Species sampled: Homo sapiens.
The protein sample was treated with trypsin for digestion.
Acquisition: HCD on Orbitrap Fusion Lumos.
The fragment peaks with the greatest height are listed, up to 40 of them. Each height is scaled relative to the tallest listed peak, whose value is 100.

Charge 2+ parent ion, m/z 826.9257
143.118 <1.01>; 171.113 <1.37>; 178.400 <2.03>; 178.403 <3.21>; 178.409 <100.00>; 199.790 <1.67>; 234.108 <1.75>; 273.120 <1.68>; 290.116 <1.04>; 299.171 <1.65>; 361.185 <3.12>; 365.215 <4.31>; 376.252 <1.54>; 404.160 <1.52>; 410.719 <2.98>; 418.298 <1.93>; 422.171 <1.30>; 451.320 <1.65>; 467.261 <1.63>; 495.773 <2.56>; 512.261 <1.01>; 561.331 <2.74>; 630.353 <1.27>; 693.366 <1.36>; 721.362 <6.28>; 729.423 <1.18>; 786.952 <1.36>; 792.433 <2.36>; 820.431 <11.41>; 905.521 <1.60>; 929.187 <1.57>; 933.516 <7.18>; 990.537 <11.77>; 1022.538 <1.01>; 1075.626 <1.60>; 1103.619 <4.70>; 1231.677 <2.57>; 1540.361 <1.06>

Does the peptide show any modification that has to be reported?
Yes; a TMTpro tag on the N-terminus and carbamidomethylation on C4.

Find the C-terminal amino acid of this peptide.
Residue: asparagine (N).

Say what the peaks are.
234.108	y2
422.171	y4
376.252	b1
561.331	b3
721.362	b4
820.431	b5
933.516	b6
990.537	b7
1103.619	b8
1231.677	b9
273.120	y3-H2O
404.160	y4-H2O
693.366	a4
792.433	a5
905.521	a6
1075.626	a8
290.116	internal MGT
299.171	internal GLQ

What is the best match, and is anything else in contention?
[TMTpro]-AGQC[Carbamidomethyl]VIGLQMGTN (0.99)

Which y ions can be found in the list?
y2 and y4.

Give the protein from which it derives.
Calponin-2 (CNN2, Q99439), residues 161 to 173.

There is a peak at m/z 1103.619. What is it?
Ion b8 is the peak at m/z 1103.619: the first 8 residues (AGQCVIGL), charge 1+.